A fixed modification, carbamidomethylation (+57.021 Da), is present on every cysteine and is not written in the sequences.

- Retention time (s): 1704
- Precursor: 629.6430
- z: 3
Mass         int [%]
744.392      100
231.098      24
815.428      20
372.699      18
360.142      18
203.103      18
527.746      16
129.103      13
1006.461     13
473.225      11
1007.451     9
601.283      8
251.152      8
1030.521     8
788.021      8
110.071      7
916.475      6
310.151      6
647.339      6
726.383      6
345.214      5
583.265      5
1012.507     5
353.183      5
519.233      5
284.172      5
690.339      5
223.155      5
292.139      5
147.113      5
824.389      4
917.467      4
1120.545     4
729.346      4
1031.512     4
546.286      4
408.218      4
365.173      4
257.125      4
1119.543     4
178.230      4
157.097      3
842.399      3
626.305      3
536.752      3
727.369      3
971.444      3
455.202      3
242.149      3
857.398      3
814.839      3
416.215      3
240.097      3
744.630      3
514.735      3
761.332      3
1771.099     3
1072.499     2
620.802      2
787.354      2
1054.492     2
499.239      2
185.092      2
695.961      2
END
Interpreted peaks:
* 147.113 = y1 +K
* 345.214 = y3 +PT
* 546.286 = y5 +NS
* 647.339 = y6 +T
* 744.392 = y7 +P
* 372.699 = y7(2+)
* 815.428 = y8 +A
* 408.218 = y8(2+)
* 916.475 = y9 +T
* 1030.521 = y10 +N
* 231.098 = b2 +TE
* 360.142 = b3 +E
* 473.225 = b4 +L
* 601.283 = b5 +Q
* 729.346 = b6 +Q
* 857.398 = b7 +Q
* 971.444 = b8 +N
* 1072.499 = b9 +T
* 129.103 = y1-18
* 726.383 = y7-18
* 727.369 = y7-17
* 1012.507 = y10-18
* 1054.492 = b9-18
* 203.103 = a2
* 157.097 = int. SP-28
* 185.092 = int. SP
* 242.149 = int. LQ
* 257.125 = int. QQ
Hits:
- TEELQQQNTAPTNSPTK, probability 0.99
Formula: C77H127N23O32 | Calculated mass: 1885.9017 Da | Precursor error: +2.9 ppm | Share of listed intensity explained: 65% | Bonds covered: 13 of 16 | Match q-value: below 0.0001 | Neutral mass: 1885.907 Da | Residues whose order the peaks leave open: T1-E2, N13-S14, P15-T16

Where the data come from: The digestion used trypsin. Fragmentation by HCD; spectra measured on Orbitrap Fusion Lumos.